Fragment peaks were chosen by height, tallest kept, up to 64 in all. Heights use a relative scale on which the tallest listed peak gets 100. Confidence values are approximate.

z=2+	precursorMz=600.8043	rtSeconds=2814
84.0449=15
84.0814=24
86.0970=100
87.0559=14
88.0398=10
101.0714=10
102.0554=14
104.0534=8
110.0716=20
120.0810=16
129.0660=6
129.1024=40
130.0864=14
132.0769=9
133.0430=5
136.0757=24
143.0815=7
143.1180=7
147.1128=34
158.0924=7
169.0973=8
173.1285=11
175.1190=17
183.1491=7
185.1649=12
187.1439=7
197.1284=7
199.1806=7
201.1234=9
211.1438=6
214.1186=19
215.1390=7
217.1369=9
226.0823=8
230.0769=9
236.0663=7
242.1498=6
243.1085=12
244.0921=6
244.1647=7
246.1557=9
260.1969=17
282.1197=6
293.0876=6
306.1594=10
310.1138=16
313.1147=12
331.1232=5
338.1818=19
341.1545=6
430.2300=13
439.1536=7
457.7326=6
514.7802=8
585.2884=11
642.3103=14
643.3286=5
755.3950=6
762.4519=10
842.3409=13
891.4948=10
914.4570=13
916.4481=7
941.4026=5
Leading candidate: D[Carbamidomethyl]HEGFQAVLK
ID confidence: 40%
Next best: [Carbamidomethyl]-DHEGFQAVLK (prob. 35%); DH[Carbamidomethyl]EGFQAVLK (prob. 10%)
These differ only in where the modification sits.
Precursor neutral mass: 1199.594 Da
Peak assignments (first sequence): {"imm. L/I": 86.0970, "y1-H2O": 129.1024, "y1": 147.1128, "imm. K-NH3": 84.0814, "imm. H": 110.0716, "y2": 260.1969, "b2": 310.1138, "imm. F": 120.0810, "imm. E-H2O": 84.0449, "y1-NH3": 130.0864, "imm. E": 102.0554, "b7": 842.3409, "imm. Q": 101.0714, "y8": 891.4948, "y7": 762.4519, "y9++": 514.7802, "b3": 439.1536, "a2": 282.1197, "b8": 941.4026}

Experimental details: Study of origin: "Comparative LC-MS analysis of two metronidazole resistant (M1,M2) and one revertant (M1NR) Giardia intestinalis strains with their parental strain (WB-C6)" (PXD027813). The sample was taken from Giardia lamblia ATCC 50803. Enzyme: trypsin. Data were collected with HCD fragmentation on Q Exactive Plus.